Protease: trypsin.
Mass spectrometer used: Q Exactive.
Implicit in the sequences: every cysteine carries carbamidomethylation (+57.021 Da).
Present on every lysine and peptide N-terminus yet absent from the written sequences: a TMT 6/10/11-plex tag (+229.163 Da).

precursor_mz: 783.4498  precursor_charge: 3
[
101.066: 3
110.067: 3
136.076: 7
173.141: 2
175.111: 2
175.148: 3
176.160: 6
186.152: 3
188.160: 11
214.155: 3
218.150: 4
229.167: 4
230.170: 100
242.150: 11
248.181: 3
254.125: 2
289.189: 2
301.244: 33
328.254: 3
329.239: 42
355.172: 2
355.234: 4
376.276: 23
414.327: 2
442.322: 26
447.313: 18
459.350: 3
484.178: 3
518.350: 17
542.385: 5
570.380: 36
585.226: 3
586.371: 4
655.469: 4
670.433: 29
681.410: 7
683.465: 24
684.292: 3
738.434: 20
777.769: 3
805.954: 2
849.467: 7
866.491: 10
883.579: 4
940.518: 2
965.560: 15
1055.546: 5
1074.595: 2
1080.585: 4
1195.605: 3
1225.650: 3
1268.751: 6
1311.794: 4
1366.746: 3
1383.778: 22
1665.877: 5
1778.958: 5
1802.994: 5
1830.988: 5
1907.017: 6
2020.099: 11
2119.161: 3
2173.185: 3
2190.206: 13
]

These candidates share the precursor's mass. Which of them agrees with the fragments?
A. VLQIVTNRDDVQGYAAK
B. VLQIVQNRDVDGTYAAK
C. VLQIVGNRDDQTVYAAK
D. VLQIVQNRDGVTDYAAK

Option A, VLQIVTNRDDVQGYAAK. Counting the matched b and y ions gives 22 for A, 13 for B, 13 for C and 13 for D.

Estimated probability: 0.99
Ion assignments:
| m/z | ion |
|---|---|
| 376.276 | y1 |
| 447.313 | y2 |
| 518.350 | y3 |
| 681.410 | y4 |
| 738.434 | y5 |
| 866.491 | y6 |
| 965.560 | y7 |
| 1080.585 | y8 |
| 1195.605 | y9 |
| 1665.877 | y13 |
| 1778.958 | y14 |
| 1907.017 | y15 |
| 2020.099 | y16 |
| 329.239 | b1 |
| 442.322 | b2 |
| 570.380 | b3 |
| 683.465 | b4 |
| 883.579 | b6 |
| 1268.751 | b9 |
| 1383.778 | b10 |
| 805.954 | b12^2 |
| 1830.988 | b14 |
| 849.467 | y6-NH3 |
| 1366.746 | b10-NH3 |
| 301.244 | a1 |
| 414.327 | a2 |
| 542.385 | a3 |
| 655.469 | a4 |
| 1802.994 | a14 |
| 777.769 | precursor-NH3^3 |
| 214.155 | internal LQ-CO |
| 242.150 | internal LQ |
| 355.234 | internal LQI |
| 136.076 | imm(Y) |
| 230.170 | tag ion |